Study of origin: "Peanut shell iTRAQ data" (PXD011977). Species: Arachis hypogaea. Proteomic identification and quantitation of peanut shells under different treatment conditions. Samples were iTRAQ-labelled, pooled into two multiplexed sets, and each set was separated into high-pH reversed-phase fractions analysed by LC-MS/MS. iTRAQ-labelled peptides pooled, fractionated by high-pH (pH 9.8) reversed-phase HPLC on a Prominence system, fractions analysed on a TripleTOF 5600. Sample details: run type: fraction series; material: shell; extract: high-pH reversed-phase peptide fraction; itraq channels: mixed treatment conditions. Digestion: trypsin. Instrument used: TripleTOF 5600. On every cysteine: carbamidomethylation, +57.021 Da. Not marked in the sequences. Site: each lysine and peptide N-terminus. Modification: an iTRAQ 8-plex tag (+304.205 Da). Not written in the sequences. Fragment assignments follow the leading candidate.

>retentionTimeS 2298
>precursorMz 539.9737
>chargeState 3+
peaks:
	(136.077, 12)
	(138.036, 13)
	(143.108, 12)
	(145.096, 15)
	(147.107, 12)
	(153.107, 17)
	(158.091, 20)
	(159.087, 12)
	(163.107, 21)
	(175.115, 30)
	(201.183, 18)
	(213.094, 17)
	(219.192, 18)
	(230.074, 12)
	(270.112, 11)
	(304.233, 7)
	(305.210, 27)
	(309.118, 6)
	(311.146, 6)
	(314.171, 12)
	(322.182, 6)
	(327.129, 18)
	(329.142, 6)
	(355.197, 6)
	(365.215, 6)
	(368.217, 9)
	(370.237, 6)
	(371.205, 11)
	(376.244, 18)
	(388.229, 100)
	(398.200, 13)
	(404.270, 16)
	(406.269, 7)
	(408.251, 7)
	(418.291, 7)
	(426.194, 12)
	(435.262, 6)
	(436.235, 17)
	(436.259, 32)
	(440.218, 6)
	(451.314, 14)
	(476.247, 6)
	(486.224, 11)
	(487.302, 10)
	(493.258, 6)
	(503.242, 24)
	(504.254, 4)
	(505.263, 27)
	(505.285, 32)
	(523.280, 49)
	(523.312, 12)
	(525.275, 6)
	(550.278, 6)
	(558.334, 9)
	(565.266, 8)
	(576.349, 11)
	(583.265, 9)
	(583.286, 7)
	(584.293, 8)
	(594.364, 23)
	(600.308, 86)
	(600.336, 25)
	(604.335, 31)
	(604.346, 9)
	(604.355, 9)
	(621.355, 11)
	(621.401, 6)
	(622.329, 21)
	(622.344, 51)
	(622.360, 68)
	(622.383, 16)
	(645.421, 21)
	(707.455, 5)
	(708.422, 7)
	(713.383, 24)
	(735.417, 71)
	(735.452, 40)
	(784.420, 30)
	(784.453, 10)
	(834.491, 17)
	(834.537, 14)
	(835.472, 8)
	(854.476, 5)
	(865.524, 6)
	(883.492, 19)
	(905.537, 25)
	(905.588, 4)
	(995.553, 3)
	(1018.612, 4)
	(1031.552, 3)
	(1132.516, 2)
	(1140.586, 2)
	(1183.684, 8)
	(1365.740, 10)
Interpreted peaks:
* 175.115 = y1 +R
* 388.229 = y4 +GGV
* 503.242 = y5 +D
* 600.308 = y6 +P
* 713.383 = y7 +L
* 784.420 = y8 +A
* 883.492 = y9 +V
* 436.259 = b1 +M
* 523.280 = b2 +S
* 622.360 = b3 +V
* 735.452 = b4 +L
* 834.491 = b5 +V
* 905.537 = b6 +A
* 1018.612 = b7 +L
* 158.091 = y1-17
* 314.171 = y3-17
* 371.205 = y4-17
* 486.224 = y5-17
* 583.286 = y6-17
* 505.285 = b2-18
* 604.346 = b3-18
* 408.251 = a1
* 594.364 = a3
* 230.074 = internal-DGG
* 327.129 = internal-PDGG
* 329.142 = internal-DGGV
* 426.194 = internal-PDGGV
* 305.210 = intact tag
* 504.254 = y5 M+1
Best hit: MSVLVALPDGGVR, probability 99%
Monoisotopic mass: 1616.9227 Da
Matched intensity: 49%
Backbone bonds with an ion: 10 of 12
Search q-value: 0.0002
Precursor neutral mass: 1616.899 Da